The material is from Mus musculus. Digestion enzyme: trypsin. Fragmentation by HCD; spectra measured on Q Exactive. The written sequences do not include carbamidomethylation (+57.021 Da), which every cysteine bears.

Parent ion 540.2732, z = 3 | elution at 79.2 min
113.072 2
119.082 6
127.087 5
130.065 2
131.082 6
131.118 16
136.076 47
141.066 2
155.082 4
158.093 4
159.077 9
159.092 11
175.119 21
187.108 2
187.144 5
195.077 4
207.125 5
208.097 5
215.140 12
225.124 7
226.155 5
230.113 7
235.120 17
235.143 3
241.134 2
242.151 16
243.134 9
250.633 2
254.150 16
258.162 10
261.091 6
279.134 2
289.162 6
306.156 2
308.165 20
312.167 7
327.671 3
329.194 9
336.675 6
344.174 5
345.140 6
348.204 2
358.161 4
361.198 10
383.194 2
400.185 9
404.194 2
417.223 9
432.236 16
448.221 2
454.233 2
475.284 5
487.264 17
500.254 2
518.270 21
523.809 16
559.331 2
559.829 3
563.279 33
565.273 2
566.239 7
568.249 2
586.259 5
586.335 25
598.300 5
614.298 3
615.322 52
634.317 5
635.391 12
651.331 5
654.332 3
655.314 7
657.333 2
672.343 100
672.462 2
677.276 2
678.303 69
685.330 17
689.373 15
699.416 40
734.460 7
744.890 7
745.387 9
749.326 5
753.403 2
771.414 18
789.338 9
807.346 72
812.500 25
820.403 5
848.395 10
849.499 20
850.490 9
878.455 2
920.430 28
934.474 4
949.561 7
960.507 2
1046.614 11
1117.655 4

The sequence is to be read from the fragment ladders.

The precursor m/z of 540.2732 at charge 3+ translates to a neutral mass of 1617.798 Da.

The y ions, taken from the C-terminus, build up from water plus a proton (19.018):
y1 175.119: +156.101 = R
y2 289.162: +114.043 = N
y3 417.223: +128.061 = Q
y4 518.270: +101.047 = T
y5 615.322: +97.052 = P
y6 672.343: +57.021 = G
y7 771.414: +99.071 = V
y8 934.474: +163.060 = Y
Beyond the last y ion, up to the whole peptide (MH+): 684.33 = a gap of unknown composition

b ladder, starting at 1.007 for a proton, read from the N-terminus:
b 500.254: +499.247 = a gap of unknown composition
b 614.298: +114.044 = a mass that would fit N, or G + G
b 685.330: +71.032 = A
b 848.395: +163.065 = Y

Together the steps give (499.247 Da)(114.044 Da)AYVGPTQNR, with each open stretch written as its mass.

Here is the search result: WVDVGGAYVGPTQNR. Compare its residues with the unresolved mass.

Gap 499.247 -> WVDV (499.243)
Gap 114.044 -> GG (114.043)
Whole peptide: calculated 1617.790 Da, measured 1617.798.

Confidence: 99%
Fragment matches:
136.076: immonium Y
158.093: y1-NH3
159.092: immonium W
175.119: y1
250.633: y4-H2O++
254.150: internal-VGP
258.162: a2
289.162: y2
308.165: y5++
327.671: y6-H2O++
336.675: y6++
417.223: y3
500.254: b4
518.270: y4
598.300: y5-NH3
614.298: b6
615.322: y5
654.332: y6-H2O
655.314: y6-NH3
657.333: a7
672.343: y6
685.330: b7
753.403: y7-H2O
771.414: y7
820.403: a8
848.395: b8
934.474: y8
Further peaks fit a co-eluting peptide: LQMEAPHIIVGTPGR (3+), giving b2 242.151, y3 329.194, y5 487.264, y6 586.335, y7 699.416, y8 812.500, y9 949.561, y10 1046.614, y11 1117.655